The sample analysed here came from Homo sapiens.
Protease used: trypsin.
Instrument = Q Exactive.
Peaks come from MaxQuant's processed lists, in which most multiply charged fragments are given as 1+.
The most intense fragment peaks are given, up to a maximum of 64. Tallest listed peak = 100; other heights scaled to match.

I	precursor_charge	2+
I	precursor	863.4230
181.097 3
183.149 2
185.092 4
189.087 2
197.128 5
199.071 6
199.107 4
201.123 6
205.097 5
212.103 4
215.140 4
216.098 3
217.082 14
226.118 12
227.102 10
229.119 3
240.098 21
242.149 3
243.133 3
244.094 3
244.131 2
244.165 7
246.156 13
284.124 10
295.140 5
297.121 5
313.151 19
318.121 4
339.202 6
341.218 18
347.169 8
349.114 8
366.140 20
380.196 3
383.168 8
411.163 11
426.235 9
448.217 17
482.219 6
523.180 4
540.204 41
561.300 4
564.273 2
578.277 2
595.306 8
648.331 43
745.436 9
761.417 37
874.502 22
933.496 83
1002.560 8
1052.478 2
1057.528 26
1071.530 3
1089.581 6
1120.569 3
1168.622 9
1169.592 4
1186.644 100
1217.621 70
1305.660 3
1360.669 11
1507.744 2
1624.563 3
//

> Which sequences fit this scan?
[Gln->pyro-Glu]-QQGNEPSQILSLTGDR, probability 99%

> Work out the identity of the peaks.
y3 347.17
y4 448.22
y5 561.30
y6 648.33
y7 761.42
y8 874.50
y9 1002.56
y10 1089.58
y11 1186.64
b2 240.10
b3 297.12
b4 411.16
b5 540.20
y11-18 1168.62
b5-17 523.18
a2 212.10
a4 383.17
internal PS 185.09
internal LT-18 197.13
internal EP-28 199.11
internal LS 201.12
internal LT 215.14
internal SQ 216.10
internal EP 227.10
internal QI 242.15
internal NE 244.09
internal PSQ-18 295.14
internal PSQ 313.15
internal PSQI 426.24

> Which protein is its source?
Nucleoporin Nup43 (NUP43, Q8NFH3), residues 202 to 217.

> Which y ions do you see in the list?
y3, y4, y5, y6, y7, y8, y9, y10 and y11.

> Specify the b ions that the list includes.
b2, b3, b4 and b5.

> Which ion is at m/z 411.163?
The peak at m/z 411.163 comes from b4, that is, the first 4 residues (QQGN), charge 1+.